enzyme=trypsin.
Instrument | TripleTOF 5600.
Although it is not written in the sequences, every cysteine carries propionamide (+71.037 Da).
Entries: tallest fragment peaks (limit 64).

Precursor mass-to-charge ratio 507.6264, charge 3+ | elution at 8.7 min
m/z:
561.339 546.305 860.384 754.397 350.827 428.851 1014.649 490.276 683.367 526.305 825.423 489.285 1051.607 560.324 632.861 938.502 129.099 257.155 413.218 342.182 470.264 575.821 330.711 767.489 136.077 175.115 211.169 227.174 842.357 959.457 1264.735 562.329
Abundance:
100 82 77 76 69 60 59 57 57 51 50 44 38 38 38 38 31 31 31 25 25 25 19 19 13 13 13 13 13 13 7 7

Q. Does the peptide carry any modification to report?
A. Negative.

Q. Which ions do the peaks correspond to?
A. 175.115 -> y1+, 489.285 -> y4+, 546.305 -> y5+, 683.367 -> y6+, 342.182 -> y6++, 754.397 -> y7+, 825.423 -> y8+, 413.218 -> y8++, 938.502 -> y9+, 1051.607 -> y10+, 526.305 -> y10++, 1264.735 -> y12+, 632.861 -> y12++, 470.264 -> b5+, 767.489 -> b8+, 227.174 -> II internal

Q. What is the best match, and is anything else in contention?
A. AGKNVIIAAHGNSLR
Conf.: 0.99